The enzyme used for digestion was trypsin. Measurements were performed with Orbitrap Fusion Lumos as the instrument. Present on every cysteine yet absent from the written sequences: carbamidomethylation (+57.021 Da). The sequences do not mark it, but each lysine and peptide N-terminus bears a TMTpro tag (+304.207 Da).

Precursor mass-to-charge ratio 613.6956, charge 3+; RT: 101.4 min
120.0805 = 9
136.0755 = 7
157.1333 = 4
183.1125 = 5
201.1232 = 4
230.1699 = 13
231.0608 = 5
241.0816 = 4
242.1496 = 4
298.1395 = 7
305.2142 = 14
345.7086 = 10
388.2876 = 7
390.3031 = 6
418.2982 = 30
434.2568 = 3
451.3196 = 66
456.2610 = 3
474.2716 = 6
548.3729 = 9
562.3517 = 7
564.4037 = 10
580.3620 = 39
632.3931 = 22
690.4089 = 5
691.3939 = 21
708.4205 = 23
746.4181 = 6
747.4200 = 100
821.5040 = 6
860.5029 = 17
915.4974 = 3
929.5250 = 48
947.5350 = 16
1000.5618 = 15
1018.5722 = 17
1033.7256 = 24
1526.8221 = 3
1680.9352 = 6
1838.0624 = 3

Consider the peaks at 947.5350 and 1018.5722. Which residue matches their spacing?
The difference is 71.0372, which corresponds to alanine (A), residue mass 71.0371.

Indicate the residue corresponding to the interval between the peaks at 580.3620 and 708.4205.
A gap of 128.0585 fits glutamine (Q), residue mass 128.0586.

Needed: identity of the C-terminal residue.
Lysine [K].

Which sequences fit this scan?
LVDDLSALQEK
Conf.: high, 99%
Close rivals: -

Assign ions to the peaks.
b(4)	747.4200
y(1)	451.3196
b(6)-18	929.5250
y(2)	580.3620
b(1)	418.2982
y(3)	708.4205
b(3)	632.3931
y(3)-17	691.3939
b(7)	1018.5722
b(5)	860.5029
b(6)	947.5350
b(7)-18	1000.5618
tag ion	305.2142
y(3)-18^2	345.7086
y(2)-18	562.3517
a(1)	390.3031
y(4)	821.5040
int. DD	231.0608
int. LS-18	183.1125
y(3)-18	690.4089
int. LS	201.1232
int. LQ	242.1496

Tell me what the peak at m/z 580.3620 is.
m/z 580.3620 corresponds to y(2), i.e. the last 2 residues (EK), charge 1+.

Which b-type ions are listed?
b1, b3, b4, b5, b6 and b7.

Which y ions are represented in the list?
y1, y2, y3 and y4.